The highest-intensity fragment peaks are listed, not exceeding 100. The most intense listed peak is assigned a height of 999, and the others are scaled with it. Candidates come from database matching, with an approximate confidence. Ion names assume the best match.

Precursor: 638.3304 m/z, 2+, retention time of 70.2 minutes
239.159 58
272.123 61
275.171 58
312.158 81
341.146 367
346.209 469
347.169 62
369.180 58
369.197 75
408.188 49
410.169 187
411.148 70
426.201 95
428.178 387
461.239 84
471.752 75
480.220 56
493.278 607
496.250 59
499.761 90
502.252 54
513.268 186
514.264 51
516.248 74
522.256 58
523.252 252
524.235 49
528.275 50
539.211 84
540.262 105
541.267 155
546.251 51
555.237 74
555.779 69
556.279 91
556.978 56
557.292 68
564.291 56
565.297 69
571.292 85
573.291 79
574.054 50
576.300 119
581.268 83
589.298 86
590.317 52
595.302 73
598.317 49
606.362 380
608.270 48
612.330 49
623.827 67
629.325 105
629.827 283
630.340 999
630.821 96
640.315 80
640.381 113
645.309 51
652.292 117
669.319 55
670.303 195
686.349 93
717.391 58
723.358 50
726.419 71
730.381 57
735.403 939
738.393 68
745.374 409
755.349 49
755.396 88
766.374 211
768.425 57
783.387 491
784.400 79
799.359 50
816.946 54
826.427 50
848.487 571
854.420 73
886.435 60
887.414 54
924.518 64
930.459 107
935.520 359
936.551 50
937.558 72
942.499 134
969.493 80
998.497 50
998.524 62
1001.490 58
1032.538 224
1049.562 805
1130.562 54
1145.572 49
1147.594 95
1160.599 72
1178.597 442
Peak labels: y6 (735.403), y9 (1049.562), y4 (493.278), y7 (848.487), b7 (783.387), y3 (346.209), y10 (1178.597), b4 (428.178), y5 (606.362), b3 (341.146), y8 (935.520), b5-H2O (523.252), y9-NH3 (1032.538), b6 (670.303), b4-H2O (410.169), a5 (513.268), b5 (541.267), b6-H2O (652.292), b8 (930.459), parent-H2O^2 (629.325), a7 (755.396), internal ELFA (461.239), y10-H2O (1160.599), b4-NH3 (411.148), internal FAQ (347.169), y2 (275.171), b9 (1001.490), y6-H2O (717.391), b5-NH3 (524.235)
Best hit: PENSIELFAQK, 0.99
Mods: none | Chemical formula: C57H90N14O19 | Error: -3.5 ppm | Intensity explained: 55% | Neutral mass: 1274.646 Da | Peptide ends: one end was not made by the enzyme | Order not fixed by the main ion series: Q10-K11

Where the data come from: The origin of the sample is Adineta vaga. Recorded for this sample: material: whole animal soluble protein extract. The sample was digested using trypsin. The instrument used was timsTOF Pro.